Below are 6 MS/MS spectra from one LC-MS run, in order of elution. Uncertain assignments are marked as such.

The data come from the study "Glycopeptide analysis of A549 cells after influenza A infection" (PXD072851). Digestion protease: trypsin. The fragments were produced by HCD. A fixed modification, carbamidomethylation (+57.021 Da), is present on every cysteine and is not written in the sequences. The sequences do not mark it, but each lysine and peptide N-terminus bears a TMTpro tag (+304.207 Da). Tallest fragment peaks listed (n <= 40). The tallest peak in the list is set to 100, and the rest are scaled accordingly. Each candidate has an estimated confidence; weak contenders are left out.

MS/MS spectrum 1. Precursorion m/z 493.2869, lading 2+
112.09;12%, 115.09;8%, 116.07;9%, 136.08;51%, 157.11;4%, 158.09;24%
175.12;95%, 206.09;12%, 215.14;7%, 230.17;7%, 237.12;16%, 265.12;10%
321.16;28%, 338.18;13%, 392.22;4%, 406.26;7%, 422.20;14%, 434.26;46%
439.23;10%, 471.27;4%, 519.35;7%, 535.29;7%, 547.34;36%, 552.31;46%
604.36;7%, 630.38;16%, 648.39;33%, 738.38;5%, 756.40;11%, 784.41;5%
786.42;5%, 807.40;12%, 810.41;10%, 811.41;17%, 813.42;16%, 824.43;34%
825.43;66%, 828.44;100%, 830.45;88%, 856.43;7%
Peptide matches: not identified
Neutral mass: 984.559 Da

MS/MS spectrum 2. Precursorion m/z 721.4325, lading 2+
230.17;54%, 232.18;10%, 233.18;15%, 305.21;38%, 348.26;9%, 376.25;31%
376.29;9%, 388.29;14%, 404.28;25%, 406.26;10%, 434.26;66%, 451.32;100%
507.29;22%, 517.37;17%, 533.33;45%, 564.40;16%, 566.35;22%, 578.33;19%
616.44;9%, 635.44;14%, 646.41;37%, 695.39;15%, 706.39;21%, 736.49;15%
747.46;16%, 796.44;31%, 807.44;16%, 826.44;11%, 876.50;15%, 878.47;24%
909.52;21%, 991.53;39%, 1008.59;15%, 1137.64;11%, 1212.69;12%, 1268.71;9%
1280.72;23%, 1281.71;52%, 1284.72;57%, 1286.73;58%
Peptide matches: {"AMAQTAIK": "fairly high"}
Formula: C51[13C]14H114N12[15N]4O17S | Monoisotopic mass: 1440.8620 Da | Bond coverage: 7 of 7 | Neutral mass: 1440.850 Da | Residues the ladder does not order: none
Peaks accounted for: 305.21 intact tag, 348.26 a(1)+, 376.25 b(1)+, 451.32 y(1)+, 507.29 b(2)+, 564.40 y(2)+, 578.33 b(3)+, 635.44 y(3)+, 706.39 b(4)+, 736.49 y(4)+, 807.44 b(5)+, 878.47 b(6)+

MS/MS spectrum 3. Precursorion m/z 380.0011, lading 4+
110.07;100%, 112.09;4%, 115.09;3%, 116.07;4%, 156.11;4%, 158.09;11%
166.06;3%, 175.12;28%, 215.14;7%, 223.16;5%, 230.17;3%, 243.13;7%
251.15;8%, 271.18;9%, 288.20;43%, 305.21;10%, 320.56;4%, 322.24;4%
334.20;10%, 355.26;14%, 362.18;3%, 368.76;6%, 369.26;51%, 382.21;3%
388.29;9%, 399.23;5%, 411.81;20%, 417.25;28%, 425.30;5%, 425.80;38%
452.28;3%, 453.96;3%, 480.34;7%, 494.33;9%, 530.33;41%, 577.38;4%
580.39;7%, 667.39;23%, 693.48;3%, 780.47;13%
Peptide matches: unidentified
Neutral mass: 1515.975 Da

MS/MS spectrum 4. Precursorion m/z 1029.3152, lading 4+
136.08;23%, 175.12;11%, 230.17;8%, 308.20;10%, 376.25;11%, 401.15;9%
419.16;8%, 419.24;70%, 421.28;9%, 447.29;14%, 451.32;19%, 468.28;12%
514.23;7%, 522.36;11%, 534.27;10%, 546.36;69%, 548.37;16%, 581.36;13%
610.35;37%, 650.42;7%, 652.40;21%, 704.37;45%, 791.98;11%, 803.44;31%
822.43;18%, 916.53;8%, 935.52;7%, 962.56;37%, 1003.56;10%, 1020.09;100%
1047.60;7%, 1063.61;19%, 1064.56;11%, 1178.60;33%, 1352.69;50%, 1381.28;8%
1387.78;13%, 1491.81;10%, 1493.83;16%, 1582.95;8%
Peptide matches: no reliable match
Neutral mass: 4113.232 Da

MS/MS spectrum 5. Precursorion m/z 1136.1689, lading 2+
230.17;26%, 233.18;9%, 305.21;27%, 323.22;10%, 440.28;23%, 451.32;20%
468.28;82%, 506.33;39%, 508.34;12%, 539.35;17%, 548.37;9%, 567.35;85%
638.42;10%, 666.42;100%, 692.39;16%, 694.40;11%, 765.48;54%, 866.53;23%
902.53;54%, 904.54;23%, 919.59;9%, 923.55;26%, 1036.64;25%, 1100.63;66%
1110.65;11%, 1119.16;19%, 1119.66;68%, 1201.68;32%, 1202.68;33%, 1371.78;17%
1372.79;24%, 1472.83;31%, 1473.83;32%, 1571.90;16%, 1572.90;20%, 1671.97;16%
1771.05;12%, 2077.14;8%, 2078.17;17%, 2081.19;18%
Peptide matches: no confident match
Neutral mass: 2270.323 Da

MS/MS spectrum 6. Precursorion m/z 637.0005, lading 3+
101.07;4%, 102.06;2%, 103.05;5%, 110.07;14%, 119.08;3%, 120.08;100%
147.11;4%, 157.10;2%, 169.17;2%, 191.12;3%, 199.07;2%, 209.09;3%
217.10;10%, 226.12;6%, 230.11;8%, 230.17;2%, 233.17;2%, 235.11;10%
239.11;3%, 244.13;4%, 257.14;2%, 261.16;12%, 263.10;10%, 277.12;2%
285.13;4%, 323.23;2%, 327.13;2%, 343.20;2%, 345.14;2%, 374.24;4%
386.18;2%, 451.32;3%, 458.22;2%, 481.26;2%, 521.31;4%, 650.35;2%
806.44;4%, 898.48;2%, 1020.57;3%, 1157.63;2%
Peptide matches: no confident match
Neutral mass: 1907.980 Da